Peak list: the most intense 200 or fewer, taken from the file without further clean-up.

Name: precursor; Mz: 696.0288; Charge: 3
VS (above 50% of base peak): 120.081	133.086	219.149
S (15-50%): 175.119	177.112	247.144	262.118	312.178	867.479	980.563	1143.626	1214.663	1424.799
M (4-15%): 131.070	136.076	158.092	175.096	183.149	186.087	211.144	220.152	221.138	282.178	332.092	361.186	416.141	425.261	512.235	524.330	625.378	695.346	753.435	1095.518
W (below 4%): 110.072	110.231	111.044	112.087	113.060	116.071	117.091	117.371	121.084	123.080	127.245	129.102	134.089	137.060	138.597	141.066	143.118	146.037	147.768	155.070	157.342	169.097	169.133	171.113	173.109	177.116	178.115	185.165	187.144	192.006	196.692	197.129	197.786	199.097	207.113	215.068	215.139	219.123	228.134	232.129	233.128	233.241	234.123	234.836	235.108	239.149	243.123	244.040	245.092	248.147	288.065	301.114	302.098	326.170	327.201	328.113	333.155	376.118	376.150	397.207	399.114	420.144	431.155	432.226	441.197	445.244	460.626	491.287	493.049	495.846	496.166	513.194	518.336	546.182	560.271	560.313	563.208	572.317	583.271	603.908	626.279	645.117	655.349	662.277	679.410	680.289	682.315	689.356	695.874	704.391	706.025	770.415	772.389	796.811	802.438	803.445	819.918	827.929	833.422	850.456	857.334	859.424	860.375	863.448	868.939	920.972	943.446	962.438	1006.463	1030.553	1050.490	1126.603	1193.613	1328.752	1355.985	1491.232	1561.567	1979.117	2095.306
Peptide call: VFNADDPIAYLNQTVIHR
Conf.: 99%
Runners-up: none close
Molecular formula: C94H144N26O28
Mass error: +0.1 ppm
Intensity explained: 62%
Bond coverage: 15 of 17
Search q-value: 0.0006
From protein: Bicarbonate transport ATP-binding protein CmpC (cmpC, Q55462)
Position in protein: 631-648
Taxon: Synechocystis sp.
Annotated peaks:
  175.119 y1 +R
  312.178 y2 +H
  425.261 y3 +I
  524.330 y4 +V
  625.378 y5 +T
  753.435 y6 +Q
  867.479 y7 +N
  980.563 y8 +L
  1143.626 y9 +Y
  572.317 y9^2+
  1214.663 y10 +A
  1424.799 y12 +PI
  770.415 y13^2+ +D
  827.929 y14^2+ +D
  863.448 y15^2+ +A
  247.144 b2 +VF
  361.186 b3 +N
  432.226 b4 +A
  662.277 b6 +DD
  943.446 b9 +PIA
  158.092 y1-17
  850.456 y7-17
  1126.603 y9-17
  704.391 y12-17^2+
  219.149 a2
  183.149 internal PI-28
  186.087 internal NA
  207.113 internal AY-28
  211.144 internal PI
  228.134 internal LN
  234.123 internal FN-28
  235.108 internal AY
  262.118 internal FN
  301.114 internal NAD
  302.098 internal ADD
  326.170 internal DPI
  328.113 internal DDP
  333.155 internal FNA
  397.207 internal DPIA
  416.141 internal NADD
  441.197 internal DDPI
  445.244 internal PIAY
  110.072 imm. H
  112.087 imm. R-17
  120.081 imm. F
  136.076 imm. Y
  121.084 imm. F 13C
  220.152 a2 13C
  248.147 b2 13C

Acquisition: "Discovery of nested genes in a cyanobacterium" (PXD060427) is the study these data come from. Species sampled: Synechocystis sp. PCC 6803. The proteins had been digested by trypsin. The experiment used Q Exactive HF as its mass spectrometer. Charge deconvolution was applied to those fragments whose charge was readable.